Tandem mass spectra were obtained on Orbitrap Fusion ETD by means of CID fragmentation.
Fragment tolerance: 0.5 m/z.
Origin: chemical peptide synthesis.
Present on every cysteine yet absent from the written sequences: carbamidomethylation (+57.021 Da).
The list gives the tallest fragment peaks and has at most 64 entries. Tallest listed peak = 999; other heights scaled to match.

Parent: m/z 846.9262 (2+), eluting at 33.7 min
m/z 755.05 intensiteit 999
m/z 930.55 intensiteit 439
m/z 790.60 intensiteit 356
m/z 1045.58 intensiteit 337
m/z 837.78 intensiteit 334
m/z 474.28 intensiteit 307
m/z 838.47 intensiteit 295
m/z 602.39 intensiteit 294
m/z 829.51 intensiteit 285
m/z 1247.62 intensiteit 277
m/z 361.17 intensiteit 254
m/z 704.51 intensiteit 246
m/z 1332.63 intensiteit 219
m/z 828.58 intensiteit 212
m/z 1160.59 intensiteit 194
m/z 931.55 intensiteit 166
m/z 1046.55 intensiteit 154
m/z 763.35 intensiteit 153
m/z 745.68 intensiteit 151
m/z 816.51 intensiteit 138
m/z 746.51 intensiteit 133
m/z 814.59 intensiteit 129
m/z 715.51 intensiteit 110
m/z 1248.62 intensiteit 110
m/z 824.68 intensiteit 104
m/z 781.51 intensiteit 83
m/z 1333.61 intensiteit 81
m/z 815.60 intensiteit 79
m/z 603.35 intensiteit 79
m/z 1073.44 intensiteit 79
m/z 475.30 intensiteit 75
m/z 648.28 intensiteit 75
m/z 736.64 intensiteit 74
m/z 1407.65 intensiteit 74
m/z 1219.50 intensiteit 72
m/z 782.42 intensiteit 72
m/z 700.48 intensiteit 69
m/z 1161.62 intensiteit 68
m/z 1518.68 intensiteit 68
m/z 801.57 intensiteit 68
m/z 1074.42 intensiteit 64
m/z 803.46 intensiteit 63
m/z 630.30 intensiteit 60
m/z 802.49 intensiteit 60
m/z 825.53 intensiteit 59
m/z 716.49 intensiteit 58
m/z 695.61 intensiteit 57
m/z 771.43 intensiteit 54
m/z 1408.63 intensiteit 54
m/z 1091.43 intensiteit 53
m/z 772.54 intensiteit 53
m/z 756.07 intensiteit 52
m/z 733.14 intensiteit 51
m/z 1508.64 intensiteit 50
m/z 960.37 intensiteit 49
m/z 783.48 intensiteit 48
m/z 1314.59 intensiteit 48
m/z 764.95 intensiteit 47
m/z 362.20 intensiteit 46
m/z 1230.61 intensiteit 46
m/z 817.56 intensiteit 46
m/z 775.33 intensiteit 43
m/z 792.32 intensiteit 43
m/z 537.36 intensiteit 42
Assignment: IATCSDDNTLKIWR (high)
Formula: C72H117N21O24S | Calculated mass: 1691.8301 Da | Explained intensity: 73% | Bond coverage: 13 of 13 | Measured neutral mass: 1691.838 Da
Fragment ions:
m/z 755.05 intensiteit 999 (y12++)
m/z 930.55 intensiteit 439 (y7)
m/z 790.60 intensiteit 356 (y13++)
m/z 1045.58 intensiteit 337 (y8)
m/z 837.78 intensiteit 334 (prec-H2O++)
m/z 474.28 intensiteit 307 (y3)
m/z 838.47 intensiteit 295 (?)
m/z 602.39 intensiteit 294 (y4)
m/z 829.51 intensiteit 285 (?)
m/z 1247.62 intensiteit 277 (y10)
m/z 361.17 intensiteit 254 (y2)
m/z 704.51 intensiteit 246 (y11++)
m/z 1332.63 intensiteit 219 (b12)
m/z 828.58 intensiteit 212 (?)
m/z 1160.59 intensiteit 194 (y9)
m/z 931.55 intensiteit 166 (y7 13C)
m/z 1046.55 intensiteit 154 (y8 13C)
m/z 763.35 intensiteit 153 (b7)
m/z 745.68 intensiteit 151 (?)
m/z 816.51 intensiteit 138 (y6)
m/z 746.51 intensiteit 133 (?)
m/z 814.59 intensiteit 129 (?)
m/z 715.51 intensiteit 110 (y5)
m/z 1248.62 intensiteit 110 (y10 13C)
m/z 824.68 intensiteit 104 (?)
m/z 781.51 intensiteit 83 (y13-H2O++)
m/z 1333.61 intensiteit 81 (b12 13C)
m/z 815.60 intensiteit 79 (?)
m/z 603.35 intensiteit 79 (y4 13C)
m/z 1073.44 intensiteit 79 (b10-H2O)
m/z 475.30 intensiteit 75 (y3 13C)
m/z 648.28 intensiteit 75 (b6)
m/z 736.64 intensiteit 74 (?)
m/z 1407.65 intensiteit 74 (y11)
m/z 1219.50 intensiteit 72 (b11)
m/z 782.42 intensiteit 72 (?)
m/z 700.48 intensiteit 69 (?)
m/z 1161.62 intensiteit 68 (y9 13C)
m/z 1518.68 intensiteit 68 (b13)
m/z 801.57 intensiteit 68 (?)
m/z 1074.42 intensiteit 64 (?)
m/z 803.46 intensiteit 63 (?)
m/z 630.30 intensiteit 60 (b6-H2O)
m/z 802.49 intensiteit 60 (?)
m/z 825.53 intensiteit 59 (?)
m/z 716.49 intensiteit 58 (y5 13C)
m/z 695.61 intensiteit 57 (?)
m/z 771.43 intensiteit 54 (?)
m/z 1408.63 intensiteit 54 (y11 13C)
m/z 1091.43 intensiteit 53 (b10)
m/z 772.54 intensiteit 53 (?)
m/z 756.07 intensiteit 52 (?)
m/z 733.14 intensiteit 51 (?)
m/z 1508.64 intensiteit 50 (y12)
m/z 960.37 intensiteit 49 (b9-H2O)
m/z 783.48 intensiteit 48 (?)
m/z 1314.59 intensiteit 48 (b12-H2O)
m/z 764.95 intensiteit 47 (?)
m/z 362.20 intensiteit 46 (y2 13C)
m/z 1230.61 intensiteit 46 (y10-NH3)
m/z 817.56 intensiteit 46 (y6 13C)
m/z 775.33 intensiteit 43 (?)
m/z 792.32 intensiteit 43 (?)
m/z 537.36 intensiteit 42 (?)